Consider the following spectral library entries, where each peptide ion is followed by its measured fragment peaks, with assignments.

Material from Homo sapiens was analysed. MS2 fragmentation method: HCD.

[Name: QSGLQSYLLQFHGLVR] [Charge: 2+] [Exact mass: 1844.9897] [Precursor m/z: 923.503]
#m/z	Relative	ion
110.071	1926	H immonium
120.081	3377	F immonium
129.102	2669
136.075	1725	Y immonium
138.055	1670
159.092	1841
175.119	6775	y1
183.149	1600
198.087	2549	b2-H2O
216.097	3517	b2
273.119	3171	b3
274.186	1417	y2
341.181	4483
358.208	2122	a4
368.192	2100	b4-H2O
369.176	3216	b4-NH3
386.202	4071	b4
444.293	6816	y4
496.252	1617	b5-H2O
497.238	2772	b5-NH3
566.258	2260
574.278	1632
581.351	5078	y5
584.270	1809	b6-NH3
711.309	1992
728.425	5838	y6
810.380	1793
856.477	7270	y7
860.414	1776	b8-NH3
905.988	1661
914.497	5970	prec-H2O^2
914.995	8178	prec-NH3^2
969.561	9999	y8
1082.647	6915	y9
1195.570	1838
1245.707	4422	y10
1332.743	8736	y11
1334.730	1617
1460.804	3230	y12
1461.807	3299	y12 13C
Match confidence: 99%

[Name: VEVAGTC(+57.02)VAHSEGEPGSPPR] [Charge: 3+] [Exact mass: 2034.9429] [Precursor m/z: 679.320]
#m/z	Relative	ion
110.071	3259	H immonium
126.054	909
129.102	3857
133.043	1104	C(cam) immonium
136.075	1038
138.055	1269
143.118	1726	int. VA-CO
171.112	1382	int. VA
175.118	1573	y1
186.075	1457
201.123	8100	a2
229.118	9999	b2
253.128	1340
274.092	1051
328.184	1318	b3
369.222	1124	y3
497.707	1197
513.282	1023	y5
565.281	1120
566.265	970	y11-H2O^2
588.277	1157
610.330	3562	y6
611.251	1083
637.300	1692
643.304	1882
652.310	1288
657.267	4223
661.838	1000
670.253	3535
685.676	1050
717.332	1149	b7
790.864	1111	b16^2
819.371	1643	y16^2
854.886	1340	y17^2
855.385	1822	y17^2 13C
904.418	3711	y18^2
905.438	1110
1012.465	3615	y10
1149.519	1805	y11
1220.560	3418	y12
Match confidence: 99%